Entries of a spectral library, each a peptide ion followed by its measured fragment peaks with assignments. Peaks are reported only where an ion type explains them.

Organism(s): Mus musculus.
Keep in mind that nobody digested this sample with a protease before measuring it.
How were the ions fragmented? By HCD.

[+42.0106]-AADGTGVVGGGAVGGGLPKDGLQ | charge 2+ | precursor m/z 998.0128
130.050 278 y1-NH3
147.077 215 y1
185.093 92 b2
216.098 73 GTG internal
244.093 97 ADG internal
256.093 69 DGT-H2O internal
274.104 131 DGT internal
300.120 198 b3
357.141 142 b4
440.178 134 b5-H2O
458.188 197 b5
497.200 871 b6-H2O
511.288 253 PKDGL internal
515.211 428 b6
586.284 74 a7
596.268 147 b7-H2O
614.279 548 b7
657.358 999 y6
695.337 83 b8-H2O
713.348 163 b8
884.485 100 y9
941.506 355 y10
1040.575 126 y11
1168.633 58 y13
1225.658 70 y14
1282.678 331 y15
1381.747 184 y16
Reliability: 0.99

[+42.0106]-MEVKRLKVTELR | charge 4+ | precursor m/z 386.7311
104.053 740 imm. M
146.064 999 a1
174.059 316 b1
175.119 215 y1
288.203 722 y2
414.607 303 y10³⁺
417.246 226 y3
457.621 293 y11³⁺
518.294 540 y4
571.873 285 y9²⁺
617.362 331 y5
Reliability: 0.99

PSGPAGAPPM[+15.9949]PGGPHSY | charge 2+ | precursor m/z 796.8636
110.072 45 imm. H
127.087 34 GP-CO internal
136.076 70 imm. Y
141.102 28 PA-CO internal
155.082 70 GP internal
157.097 70 a2
167.082 34 b2-H2O
169.097 58 PA internal
185.092 96 b2
224.103 120 b3-H2O
226.119 141 GPA internal
235.119 43 PH internal
242.114 153 b3
283.140 43 GPAG internal
297.156 151 PAGA internal
309.156 31 PGGP internal
313.151 48 SGPA internal
339.166 39 b4
342.148 55 PPM[+15.9949] internal
382.209 77 a5
392.193 74 b5-H2O
410.204 153 b5
449.215 109 b6-H2O
467.225 100 b6
496.237 41 y10-CH4SO²⁺
503.225 50 y4
510.267 264 a7
520.252 208 b7-H2O
528.235 159 y10²⁺
538.262 716 b7
560.247 41 y5
607.320 31 a8
635.315 59 b8
662.809 50 b15²⁺
676.308 46 y14²⁺
704.819 49 y15²⁺
705.320 56 y15²⁺ 13C
714.321 393 y7
764.863 156 parent-CH4SO²⁺
815.404 37 b10-CH4SO
861.355 35 y8
879.402 80 b10
894.411 47 y9-CH4SO
958.409 90 y9
991.463 533 y10-CH4SO
1037.452 49 y10-H2O
1055.462 999 y10
1119.522 54 y12-CH4SO
1126.499 72 y11
1183.521 115 y12
1254.560 32 y13
Reliability: 0.99